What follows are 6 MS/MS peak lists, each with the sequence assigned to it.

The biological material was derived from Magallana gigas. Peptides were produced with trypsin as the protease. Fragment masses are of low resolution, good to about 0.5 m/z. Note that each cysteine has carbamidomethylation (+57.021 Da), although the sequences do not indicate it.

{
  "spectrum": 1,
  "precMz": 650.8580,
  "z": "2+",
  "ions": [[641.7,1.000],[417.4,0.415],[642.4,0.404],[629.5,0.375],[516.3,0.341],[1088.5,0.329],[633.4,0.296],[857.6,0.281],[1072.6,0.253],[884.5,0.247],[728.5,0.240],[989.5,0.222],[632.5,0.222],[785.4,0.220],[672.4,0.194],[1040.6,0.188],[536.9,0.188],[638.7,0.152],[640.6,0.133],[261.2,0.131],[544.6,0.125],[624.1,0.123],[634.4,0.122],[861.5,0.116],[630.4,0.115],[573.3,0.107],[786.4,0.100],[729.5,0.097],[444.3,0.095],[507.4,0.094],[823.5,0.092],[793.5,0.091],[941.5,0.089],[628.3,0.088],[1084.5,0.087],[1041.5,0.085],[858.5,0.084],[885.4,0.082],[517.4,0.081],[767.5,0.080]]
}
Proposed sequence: IDSGAEVIVGVNK
Probability: 99%
Modified residues: none
Precursor mass error: -1.5 ppm
Fragment assignments: 641.7 is prec-H2O^2, 417.4 is y(4), 629.5 is y(6), 516.3 is y(5), 857.6 is y(8), 1072.6 is y(11), 884.5 is b(9), 728.5 is y(7), 785.4 is b(8), 672.4 is b(7), 1040.6 is b(11), 536.9 is y(11)^2, 261.2 is y(2), 630.4 is y(6) 13C, 573.3 is b(6), 786.4 is b(8) 13C, 729.5 is y(7) 13C, 444.3 is b(5), 941.5 is b(10), 1041.5 is b(11) 13C, 858.5 is y(8) 13C, 885.4 is b(9) 13C, 517.4 is y(5) 13C, 767.5 is b(8)-H2O

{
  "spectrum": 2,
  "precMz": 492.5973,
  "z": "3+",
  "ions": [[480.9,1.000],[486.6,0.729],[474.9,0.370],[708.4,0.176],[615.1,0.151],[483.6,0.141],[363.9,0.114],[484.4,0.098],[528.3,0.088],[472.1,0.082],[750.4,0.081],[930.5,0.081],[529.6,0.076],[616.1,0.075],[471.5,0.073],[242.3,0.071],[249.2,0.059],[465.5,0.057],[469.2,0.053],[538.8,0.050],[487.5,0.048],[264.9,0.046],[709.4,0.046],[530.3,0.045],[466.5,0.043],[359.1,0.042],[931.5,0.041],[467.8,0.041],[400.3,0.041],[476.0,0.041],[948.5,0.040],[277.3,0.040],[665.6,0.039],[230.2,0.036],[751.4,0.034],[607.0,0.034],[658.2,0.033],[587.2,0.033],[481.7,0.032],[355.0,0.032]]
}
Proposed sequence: TKGIQPTTEEIMK
Probability: 90%
Modified residues: none
Precursor mass error: -0.0 ppm
Fragment assignments: 486.6 is prec-H2O^3, 474.9 is y(8)^2, 708.4 is b(7)-H2O, 615.1 is y(11)-H2O^2, 363.9 is b(7)^2, 528.3 is b(5), 750.4 is y(6), 930.5 is y(8)-H2O, 538.8 is y(9)^2, 264.9 is b(5)^2, 709.4 is b(7)-H2O 13C, 931.5 is y(8)-H2O 13C, 400.3 is b(4), 948.5 is y(8), 665.6 is b(12)^2, 230.2 is b(2), 751.4 is y(6) 13C

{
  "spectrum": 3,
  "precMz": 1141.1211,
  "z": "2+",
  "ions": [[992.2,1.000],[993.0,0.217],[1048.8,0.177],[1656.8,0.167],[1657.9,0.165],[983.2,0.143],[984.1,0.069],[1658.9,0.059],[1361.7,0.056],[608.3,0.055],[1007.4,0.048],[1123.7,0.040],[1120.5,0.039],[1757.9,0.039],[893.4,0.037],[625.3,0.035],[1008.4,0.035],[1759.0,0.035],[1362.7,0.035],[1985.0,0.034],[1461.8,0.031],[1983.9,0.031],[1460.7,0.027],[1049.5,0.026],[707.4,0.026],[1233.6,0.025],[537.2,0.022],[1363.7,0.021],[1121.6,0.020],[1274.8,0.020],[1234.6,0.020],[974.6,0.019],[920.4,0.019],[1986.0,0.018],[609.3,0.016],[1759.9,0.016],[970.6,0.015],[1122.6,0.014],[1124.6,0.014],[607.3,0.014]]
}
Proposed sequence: GQIPQTPVVQLLNWVANEFK
Probability: 99%
Modified residues: none
Precursor mass error: +0.4 ppm
Fragment assignments: 992.2 is y(17)^2, 1048.8 is y(18)^2, 1656.8 is y(14), 1657.9 is y(14) 13C, 983.2 is y(17)-H2O^2, 1361.7 is y(11), 1007.4 is y(8), 1120.5 is y(9), 1757.9 is y(15), 893.4 is y(7), 625.3 is b(6), 1008.4 is y(8) 13C, 1759.0 is y(15) 13C, 1362.7 is y(11) 13C, 1460.7 is y(12), 707.4 is y(6), 1233.6 is y(10), 537.2 is y(4), 1121.6 is y(9) 13C, 1274.8 is b(12), 1234.6 is y(10) 13C, 920.4 is b(9), 607.3 is b(6)-H2O

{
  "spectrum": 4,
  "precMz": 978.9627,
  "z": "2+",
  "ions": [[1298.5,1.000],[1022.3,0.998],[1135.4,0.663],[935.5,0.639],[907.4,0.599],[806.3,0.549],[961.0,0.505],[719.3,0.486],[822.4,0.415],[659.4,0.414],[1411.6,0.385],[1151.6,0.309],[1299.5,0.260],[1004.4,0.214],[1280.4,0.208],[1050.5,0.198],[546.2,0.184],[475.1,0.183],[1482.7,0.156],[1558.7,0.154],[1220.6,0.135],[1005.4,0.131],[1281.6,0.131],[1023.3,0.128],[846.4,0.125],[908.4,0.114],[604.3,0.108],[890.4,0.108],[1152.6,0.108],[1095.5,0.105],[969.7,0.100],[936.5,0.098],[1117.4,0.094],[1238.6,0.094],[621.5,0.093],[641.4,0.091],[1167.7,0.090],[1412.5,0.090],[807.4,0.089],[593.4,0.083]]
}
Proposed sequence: GEVLFIYLDTSDEDNAR
Probability: 99%
Modified residues: none
Precursor mass error: -0.2 ppm
Fragment assignments: 1298.5 is y(11), 1022.3 is y(9), 1135.4 is y(10), 935.5 is b(8), 907.4 is y(8), 806.3 is y(7), 719.3 is y(6), 822.4 is b(7), 659.4 is b(6), 1411.6 is y(12), 1151.6 is b(10), 1299.5 is y(11) 13C, 1004.4 is y(9)-H2O, 1280.4 is y(11)-H2O, 1050.5 is b(9), 546.2 is b(5), 475.1 is y(4), 1482.7 is b(13), 1558.7 is y(13), 1220.6 is b(11)-H2O, 1005.4 is y(9)-H2O 13C, 1281.6 is y(11)-H2O 13C, 1023.3 is y(9) 13C, 908.4 is y(8) 13C, 604.3 is y(5), 890.4 is y(8)-NH3, 1152.6 is b(10) 13C, 936.5 is b(8) 13C, 1117.4 is y(10)-H2O, 1238.6 is b(11), 641.4 is b(6)-H2O, 1412.5 is y(12) 13C, 807.4 is y(7) 13C

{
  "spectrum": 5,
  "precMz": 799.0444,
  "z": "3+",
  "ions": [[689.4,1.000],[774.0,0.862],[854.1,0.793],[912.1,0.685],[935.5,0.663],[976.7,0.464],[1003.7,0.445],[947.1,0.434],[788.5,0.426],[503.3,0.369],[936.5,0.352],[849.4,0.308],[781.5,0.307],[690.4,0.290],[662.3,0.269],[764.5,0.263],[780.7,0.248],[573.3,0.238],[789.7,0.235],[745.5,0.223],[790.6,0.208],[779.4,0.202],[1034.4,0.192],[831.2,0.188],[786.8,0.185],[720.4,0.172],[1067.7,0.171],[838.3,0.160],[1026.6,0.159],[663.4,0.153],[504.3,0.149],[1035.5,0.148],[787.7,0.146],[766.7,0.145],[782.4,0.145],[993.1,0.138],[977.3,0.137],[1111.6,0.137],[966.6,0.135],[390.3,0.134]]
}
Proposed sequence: GSSLVEFEGPSDESWVWLQSR
Probability: 99%
Modified residues: none
Precursor mass error: -0.6 ppm
Fragment assignments: 689.4 is y(5), 774.0 is y(13)^2, 854.1 is b(16)^2, 912.1 is y(15)^2, 976.7 is y(16)^2, 1003.7 is b(18)^2, 947.1 is b(17)^2, 788.5 is y(6), 503.3 is y(4), 849.4 is b(8), 690.4 is y(5) 13C, 573.3 is b(6), 789.7 is y(6) 13C, 745.5 is y(12)^2, 720.4 is b(7), 1067.7 is b(19)^2, 838.3 is y(14)^2, 504.3 is y(4) 13C, 390.3 is y(3)

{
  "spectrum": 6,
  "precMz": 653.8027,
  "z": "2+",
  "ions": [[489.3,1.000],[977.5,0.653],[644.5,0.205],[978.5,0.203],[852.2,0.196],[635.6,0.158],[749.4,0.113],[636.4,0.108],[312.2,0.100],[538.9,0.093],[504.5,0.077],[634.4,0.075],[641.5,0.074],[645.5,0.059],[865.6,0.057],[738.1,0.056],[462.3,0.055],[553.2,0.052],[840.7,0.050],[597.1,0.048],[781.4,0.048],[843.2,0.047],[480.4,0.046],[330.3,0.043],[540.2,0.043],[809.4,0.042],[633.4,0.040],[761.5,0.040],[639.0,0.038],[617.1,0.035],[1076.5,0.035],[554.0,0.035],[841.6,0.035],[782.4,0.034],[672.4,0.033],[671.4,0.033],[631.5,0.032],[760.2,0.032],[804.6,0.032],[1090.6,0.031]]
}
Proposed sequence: ETVPMTWEDAK
Probability: 90%
Modified residues: none
Precursor mass error: -0.2 ppm
Fragment assignments: 489.3 is y(8)^2, 977.5 is y(8), 978.5 is y(8) 13C, 749.4 is y(6), 312.2 is b(3)-H2O, 538.9 is y(9)^2, 641.5 is b(6)-H2O, 462.3 is y(4), 330.3 is b(3), 540.2 is b(5)-H2O, 1076.5 is y(9)